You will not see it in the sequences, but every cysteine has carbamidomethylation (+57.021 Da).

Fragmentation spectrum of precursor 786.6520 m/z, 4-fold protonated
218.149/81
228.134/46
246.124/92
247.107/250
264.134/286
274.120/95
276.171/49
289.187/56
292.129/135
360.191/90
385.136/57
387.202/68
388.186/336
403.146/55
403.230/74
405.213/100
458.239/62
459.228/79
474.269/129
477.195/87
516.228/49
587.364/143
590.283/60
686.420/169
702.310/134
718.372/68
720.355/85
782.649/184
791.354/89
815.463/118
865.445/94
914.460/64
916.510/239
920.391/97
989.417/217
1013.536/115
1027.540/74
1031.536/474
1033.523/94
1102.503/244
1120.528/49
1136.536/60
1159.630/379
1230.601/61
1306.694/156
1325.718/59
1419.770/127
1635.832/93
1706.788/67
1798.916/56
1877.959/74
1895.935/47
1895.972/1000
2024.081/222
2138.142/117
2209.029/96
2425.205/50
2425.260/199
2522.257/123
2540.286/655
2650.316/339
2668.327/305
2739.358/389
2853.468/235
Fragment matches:
218.149	y2
264.134	a2
274.120	b2-H2O
276.171	int FK
289.187	y3
292.129	b2
387.202	b3-H2O
388.186	b3-NH3
403.146	int EN[+0.9840]GT
403.230	y4
405.213	b3
458.239	b4-H2O
459.228	b4-NH3
474.269	y5
477.195	int PYTD
590.283	int PYTDL
686.420	y7
702.310	b6-H2O
815.463	y8
914.460	b24+++
916.510	y9
989.417	b9-H2O
1013.536	y10-H2O
1031.536	y10
1102.503	b10-H2O
1120.528	b10
1159.630	y11
1230.601	b11-H2O
1306.694	y12
1419.770	y13
1706.788	b15-H2O
1798.916	y16
1877.959	y17-H2O
1895.972	y17
2024.081	y18
2522.257	y23-NH3
2650.316	y24-H2O
2668.327	y24
2739.358	y25
ID: QYLAEN[+0.9840]GTEIKPYTDLFKDTEVLANAAK (leaning, 80%)
Measured neutral mass: 3142.579 Da

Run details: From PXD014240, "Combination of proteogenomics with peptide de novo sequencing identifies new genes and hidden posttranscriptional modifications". Organism of origin: Sordaria macrospora. The digest was prepared with trypsin.